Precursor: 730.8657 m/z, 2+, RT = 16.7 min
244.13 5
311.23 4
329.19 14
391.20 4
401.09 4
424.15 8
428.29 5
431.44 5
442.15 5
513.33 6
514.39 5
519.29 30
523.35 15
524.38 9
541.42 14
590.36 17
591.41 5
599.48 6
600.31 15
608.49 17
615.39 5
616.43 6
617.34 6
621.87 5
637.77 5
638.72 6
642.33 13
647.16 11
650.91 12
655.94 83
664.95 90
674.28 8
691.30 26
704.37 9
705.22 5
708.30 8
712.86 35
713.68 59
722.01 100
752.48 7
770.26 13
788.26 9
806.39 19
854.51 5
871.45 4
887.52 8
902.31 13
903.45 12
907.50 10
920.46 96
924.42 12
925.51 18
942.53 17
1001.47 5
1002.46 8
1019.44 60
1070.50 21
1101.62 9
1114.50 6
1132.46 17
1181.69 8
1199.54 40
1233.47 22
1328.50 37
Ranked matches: {"LNTLVNDTAKEEN": "high, 99%"}
Mods: none | Mass error: +1.0 ppm | Share of listed intensity explained: 71% | Backbone bonds with an ion: 11 of 12 | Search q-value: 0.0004 | Source protein: Anaerobic sulfite reductase subunit A (asrA, A0A1F2PMJ0) | Protein's organism: Acetobacterium wieringae | Residues whose order the peaks leave open: L1-N2
Peak identities:
244.13: y2-H2O+
311.23: b3-H2O+
329.19: b3+
391.20: y3+
424.15: b4-H2O+
442.15: b4+
513.33: a5+
519.29: y4+
523.35: b5-H2O+
541.42: b5+
590.36: y5+
591.41: y5+ 13C
600.31: b11++
608.49: y11-H2O++
664.95: b12++
674.28: y12++ or y6-NH3+
691.30: y6+
722.01: p-H2O++
752.48: b7-H2O+
770.26: b7+
788.26: y7-H2O+
806.39: y7+
854.51: b8-NH3+
871.45: b8+
902.31: y8-H2O+
920.46: y8+
924.42: b9-H2O+
925.51: b9-NH3+
942.53: b9+
1001.47: y9-H2O+
1002.46: y9-NH3+
1019.44: y9+
1070.50: b10+
1114.50: y10-H2O+
1132.46: y10+
1181.69: b11-H2O+
1199.54: b11+
1233.47: y11+
1328.50: b12+

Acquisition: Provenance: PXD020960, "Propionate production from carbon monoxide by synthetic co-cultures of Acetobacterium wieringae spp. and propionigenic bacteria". The study covers Acetobacterium wieringae and Anaerotignum neopropionicum DSM 3847. Conditions of this sample: strain: Acetobacterium wieringae strain JM + Anaerotignum neopropionicum DSM 3847; material: cell pellet; treatment: carbon monoxide with 20 mM acetate; medium: basal medium with 1 mM formate, 0.1 g/L yeast extract, 20 mM acetate, CO/N2/CO2 (50:30:20) headspace; time: day 4; extract: SDS lysate, in-gel trypsin digest; fraction: gel slice 2. Digestion: trypsin. Measured on LTQ Orbitrap (CID). Fragment masses are of low resolution, good to about 0.5 m/z.